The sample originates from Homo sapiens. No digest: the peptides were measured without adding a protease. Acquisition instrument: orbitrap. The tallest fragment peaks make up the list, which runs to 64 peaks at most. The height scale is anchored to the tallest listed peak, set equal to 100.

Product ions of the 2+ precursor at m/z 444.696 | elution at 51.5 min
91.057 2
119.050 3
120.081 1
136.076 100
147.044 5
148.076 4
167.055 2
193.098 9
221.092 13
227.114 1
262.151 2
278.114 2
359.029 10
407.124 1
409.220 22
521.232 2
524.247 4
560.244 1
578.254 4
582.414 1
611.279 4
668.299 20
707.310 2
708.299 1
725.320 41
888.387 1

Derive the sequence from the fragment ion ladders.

Taking the precursor at m/z 444.696 with its charge of 2+, we get a neutral mass of 887.377 Da.

y series, C-terminal residue first, counted from water plus a proton (19.018):
y ion 409.220: +390.202 = a stretch that the mass alone does not identify
y ion 524.247: +115.027 = D
y ion 611.279: +87.032 = S
y ion 668.299: +57.020 = G
y ion 725.320: +57.021 = G
Beyond the last y ion, up to the whole peptide (MH+): 163.06 = Y

b series, read from the N-terminus, starting from a proton (1.007):
b2 221.092: +220.085 = a gap that may be G + Y (this step gives no order)
b3 278.114: +57.022 = G

What the steps support is YGGSD[390.202]; they leave the rest open.

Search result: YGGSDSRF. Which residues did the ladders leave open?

- SRF: calculated 390.202, observed 390.202
Its calculated mass is 887.377 Da, and the precursor gives 887.377.

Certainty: 0.99
Peak assignments: 136.076 [immonium Y], 725.320 [y7], 409.220 [y3], 668.299 [y6], 221.092 [b2], 193.098 [a2], 524.247 [y4], 148.076 [y1-H2O], 611.279 [y5], 278.114 [b3], 707.310 [y7-H2O], 120.081 [immonium F], 888.387 [precursor], 708.299 [y7-NH3]